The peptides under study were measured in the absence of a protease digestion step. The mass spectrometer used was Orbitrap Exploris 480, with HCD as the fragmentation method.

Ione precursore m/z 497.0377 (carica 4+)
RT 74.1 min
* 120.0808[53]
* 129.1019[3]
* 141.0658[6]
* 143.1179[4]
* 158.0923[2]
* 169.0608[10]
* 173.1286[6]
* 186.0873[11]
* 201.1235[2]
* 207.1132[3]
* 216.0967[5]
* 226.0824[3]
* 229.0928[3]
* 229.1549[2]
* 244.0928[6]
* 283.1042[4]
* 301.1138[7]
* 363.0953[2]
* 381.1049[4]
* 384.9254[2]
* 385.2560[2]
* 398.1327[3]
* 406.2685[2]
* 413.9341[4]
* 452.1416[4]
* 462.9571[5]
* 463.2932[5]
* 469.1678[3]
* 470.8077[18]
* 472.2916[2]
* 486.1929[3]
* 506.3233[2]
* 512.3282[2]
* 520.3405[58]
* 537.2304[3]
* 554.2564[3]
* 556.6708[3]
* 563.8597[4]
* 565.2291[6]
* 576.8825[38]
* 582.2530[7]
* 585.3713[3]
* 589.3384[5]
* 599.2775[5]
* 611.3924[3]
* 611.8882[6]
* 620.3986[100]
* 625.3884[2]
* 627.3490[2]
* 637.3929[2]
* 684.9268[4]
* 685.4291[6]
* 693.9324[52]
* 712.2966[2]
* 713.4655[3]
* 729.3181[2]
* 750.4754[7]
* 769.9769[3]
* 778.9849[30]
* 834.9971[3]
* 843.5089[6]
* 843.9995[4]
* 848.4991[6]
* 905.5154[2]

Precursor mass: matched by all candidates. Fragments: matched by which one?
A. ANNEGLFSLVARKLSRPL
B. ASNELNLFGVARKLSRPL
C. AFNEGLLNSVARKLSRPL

Candidate A, ANNEGLFSLVARKLSRPL. Count the b and y ions that match: 19 for A, 7 for B and 8 for C.

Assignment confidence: 99%
Fragment ions: [(229.15, "y2"), (385.26, "y3"), (472.29, "y4"), (585.37, "y5"), (713.47, "y6"), (470.81, "y8++"), (520.34, "y9++"), (576.88, "y10++"), (384.93, "y10+++"), (620.40, "y11++"), (413.93, "y11+++"), (693.93, "y12++"), (462.96, "y12+++"), (750.48, "y13++"), (778.98, "y14++"), (843.51, "y15++"), (186.09, "b2"), (486.19, "b5"), (599.28, "b6"), (611.39, "y11-H2O++"), (611.89, "y11-NH3++"), (684.93, "y12-H2O++"), (769.98, "y14-H2O++"), (835.00, "y15-NH3++"), (169.06, "b2-NH3"), (283.10, "b3-NH3"), (469.17, "b5-NH3"), (582.25, "b6-NH3"), (729.32, "b7-NH3"), (158.09, "a2"), (173.13, "SL-CO internal"), (201.12, "SL internal"), (216.10, "NE-CO internal"), (226.08, "NE-H2O internal"), (229.09, "NN internal"), (244.09, "NE internal"), (301.11, "NEG internal"), (120.08, "imm. F"), (463.29, "y12+++ iso1"), (685.43, "y12-H2O++ iso1")]